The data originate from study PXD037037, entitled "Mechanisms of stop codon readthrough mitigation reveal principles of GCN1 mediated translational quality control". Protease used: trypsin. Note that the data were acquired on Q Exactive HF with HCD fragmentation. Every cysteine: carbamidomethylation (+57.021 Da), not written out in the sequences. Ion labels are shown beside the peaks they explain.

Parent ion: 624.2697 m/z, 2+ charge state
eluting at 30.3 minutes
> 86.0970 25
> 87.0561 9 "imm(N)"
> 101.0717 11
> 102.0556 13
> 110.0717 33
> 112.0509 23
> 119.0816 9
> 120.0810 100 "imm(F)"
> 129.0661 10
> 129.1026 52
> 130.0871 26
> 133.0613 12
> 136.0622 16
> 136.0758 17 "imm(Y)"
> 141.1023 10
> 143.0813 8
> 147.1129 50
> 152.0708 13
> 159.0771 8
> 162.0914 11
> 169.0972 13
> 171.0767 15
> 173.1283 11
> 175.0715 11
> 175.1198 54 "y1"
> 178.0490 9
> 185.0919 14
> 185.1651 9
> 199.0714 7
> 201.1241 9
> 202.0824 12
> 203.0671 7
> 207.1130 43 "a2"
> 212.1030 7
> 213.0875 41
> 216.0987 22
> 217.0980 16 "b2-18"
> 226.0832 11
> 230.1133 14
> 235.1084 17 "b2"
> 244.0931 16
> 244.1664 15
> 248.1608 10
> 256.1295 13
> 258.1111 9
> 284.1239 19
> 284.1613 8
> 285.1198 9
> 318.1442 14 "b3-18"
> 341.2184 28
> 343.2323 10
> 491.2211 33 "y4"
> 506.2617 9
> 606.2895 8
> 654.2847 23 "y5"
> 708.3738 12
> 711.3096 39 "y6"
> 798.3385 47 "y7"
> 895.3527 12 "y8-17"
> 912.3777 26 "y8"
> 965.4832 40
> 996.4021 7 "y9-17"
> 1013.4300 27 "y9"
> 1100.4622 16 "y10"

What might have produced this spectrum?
{"FSTNSGYSNDR": "99%"}

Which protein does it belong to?
DOMON domain-containing protein (C13B4.1, A0A486WXC8, Caenorhabditis elegans), residues 662 to 672.

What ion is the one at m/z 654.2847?
Ion y5 is the peak at m/z 654.2847: the last 5 residues (YSNDR), charge 1+.

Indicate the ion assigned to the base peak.
What appears at m/z 120.0810 is imm(F), namely the immonium ion of phenylalanine.